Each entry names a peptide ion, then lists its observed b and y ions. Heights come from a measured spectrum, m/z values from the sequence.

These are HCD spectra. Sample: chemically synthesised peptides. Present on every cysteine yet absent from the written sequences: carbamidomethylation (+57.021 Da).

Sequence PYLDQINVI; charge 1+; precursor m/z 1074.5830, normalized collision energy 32
(261.123 | 100) b2
(374.207 | 47) b3
(489.234 | 90) b4
(617.293 | 96) b5
(730.377 | 56) b6
(943.488 | 24) b8

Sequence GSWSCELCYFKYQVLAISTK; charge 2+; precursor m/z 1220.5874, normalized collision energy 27
(147.113 | 6) y1
(248.160 | 15) y2
(335.193 | 100) y3
(418.172 | 6) b4
(448.277 | 34) y4
(519.314 | 54) y5
(632.398 | 34) y6
(707.245 | 9) b6
(731.466 | 7) y7
(820.329 | 9) b7
(859.525 | 14) y8
(980.360 | 6) b8
(1022.588 | 20) y9
(1055.521 | 7) y17(2+)
(1143.423 | 10) b9
(1150.683 | 14) y10
(1290.492 | 14) b10
(1297.751 | 18) y11
(1460.815 | 12) y12
(1581.650 | 8) b12
(1620.845 | 10) y13
(1733.929 | 6) y14

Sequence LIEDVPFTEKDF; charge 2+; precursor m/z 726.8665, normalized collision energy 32
(166.086 | 5) y1
(227.175 | 45) b2
(281.113 | 2) y2
(356.218 | 7) b3
(409.208 | 23) y3
(442.213 | 5) y7(2+)
(471.245 | 30) b4
(538.251 | 9) y4
(570.313 | 3) b5
(639.298 | 18) y5
(786.367 | 5) y6
(883.420 | 100) y7
(982.488 | 13) y8
(1097.515 | 7) y9
(1226.558 | 20) y10
(1287.647 | 1) b11
(1339.642 | 2) y11

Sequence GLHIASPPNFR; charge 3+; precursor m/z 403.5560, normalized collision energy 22
(175.119 | 2) y1
(267.145 | 4) y4(2+)
(290.166 | 4) b6(2+)
(308.172 | 6) b3
(315.672 | 61) y5(2+)
(322.187 | 4) y2
(338.692 | 32) b7(2+)
(359.188 | 3) y6(2+)
(387.219 | 3) b8(2+)
(421.256 | 4) b4
(436.230 | 20) y3
(492.293 | 6) b5
(533.283 | 100) y4
(579.325 | 54) b6
(630.336 | 10) y5
(676.378 | 2) b7
(717.368 | 1) y6

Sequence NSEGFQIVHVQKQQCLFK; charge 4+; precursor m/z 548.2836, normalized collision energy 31
(147.113 | 21) y1
(202.082 | 31) b2
(294.181 | 18) y2
(331.125 | 9) b3
(407.265 | 3) y3
(439.236 | 14) y10(3+)
(472.259 | 3) y11(3+)
(476.258 | 9) y7(2+)
(509.954 | 3) y12(3+)
(540.287 | 6) y8(2+)
(552.640 | 13) y13(3+)
(567.296 | 10) y4
(589.821 | 22) y9(2+)
(601.663 | 17) y14(3+)
(620.670 | 27) y15(3+)
(658.351 | 100) y10(2+)
(695.354 | 11) y5
(707.885 | 62) y11(2+)
(764.427 | 74) y12(2+)
(823.413 | 16) y6
(828.456 | 55) y13(2+)
(901.990 | 11) y14(2+)
(930.501 | 21) y15(2+)
(951.508 | 15) y7
(1079.567 | 15) y8
(1178.635 | 12) y9
(1315.694 | 3) y10
(1414.762 | 2) y11

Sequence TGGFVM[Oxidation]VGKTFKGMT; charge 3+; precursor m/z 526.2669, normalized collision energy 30
(120.066 | 34) y1
(159.076 | 91) b2
(216.098 | 27) b3
(251.106 | 8) y2
(308.127 | 4) y3
(363.166 | 5) b4
(435.231 | 7) y8(2+)
(436.222 | 15) y4
(484.765 | 6) y9(2+)
(558.283 | 43) y10(2+)
(583.291 | 7) y5
(607.817 | 67) y11(2+)
(681.351 | 32) y12(2+)
(684.339 | 18) y6
(709.862 | 86) y13(2+)
(729.368 | 6) b14(2+)
(738.373 | 100) y14(2+)
(812.433 | 7) y7
(869.455 | 42) y8
(968.523 | 24) y9
(1115.559 | 16) y10

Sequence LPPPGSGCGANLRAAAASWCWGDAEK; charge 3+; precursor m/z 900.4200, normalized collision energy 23
(147.113 | 3) y1
(211.144 | 31) b2
(308.197 | 5) b3
(347.193 | 2) y3
(519.241 | 2) y5
(705.320 | 2) y6
(846.402 | 2) y15(2+)
(997.970 | 1) b20(2+)
(1075.978 | 2) y20(2+)
(1119.494 | 2) y21(2+)
(1119.520 | 2) b22(2+)
(1138.462 | 1) y9
(1148.005 | 4) y22(2+)
(1196.531 | 25) y23(2+)
(1245.058 | 100) y24(2+)
(1293.584 | 2) y25(2+)

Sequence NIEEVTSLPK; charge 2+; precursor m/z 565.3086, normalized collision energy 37
(147.113 | 9) y1
(228.134 | 30) b2
(244.166 | 100) y2
(357.177 | 9) b3
(357.250 | 13) y3
(444.282 | 13) y4
(486.219 | 3) b4
(545.329 | 23) y5
(585.288 | 1) b5
(644.398 | 16) y6
(773.440 | 18) y7
(902.483 | 42) y8
(1015.567 | 1) y9

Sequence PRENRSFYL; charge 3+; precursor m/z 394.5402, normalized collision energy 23
(132.102 | 15) y1
(254.161 | 1) b2
(295.165 | 3) y2
(327.178 | 1) b5(2+)
(370.694 | 4) b6(2+)
(383.204 | 1) b3
(444.228 | 55) b7(2+)
(525.759 | 100) b8(2+)
(542.780 | 1) y8(2+)
(887.448 | 1) b7

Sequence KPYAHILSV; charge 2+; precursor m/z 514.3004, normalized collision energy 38
(118.086 | 9) y1
(205.118 | 29) y2
(226.155 | 4) b2
(299.161 | 23) b5(2+)
(318.202 | 2) y3
(355.703 | 6) b6(2+)
(389.218 | 3) b3
(412.245 | 1) b7(2+)
(450.253 | 1) y8(2+)
(460.255 | 11) b4
(568.345 | 3) y5
(597.314 | 100) b5
(639.382 | 1) y6
(710.398 | 21) b6
(802.446 | 1) y7
(823.482 | 3) b7
(899.499 | 3) y8
(910.515 | 1) b8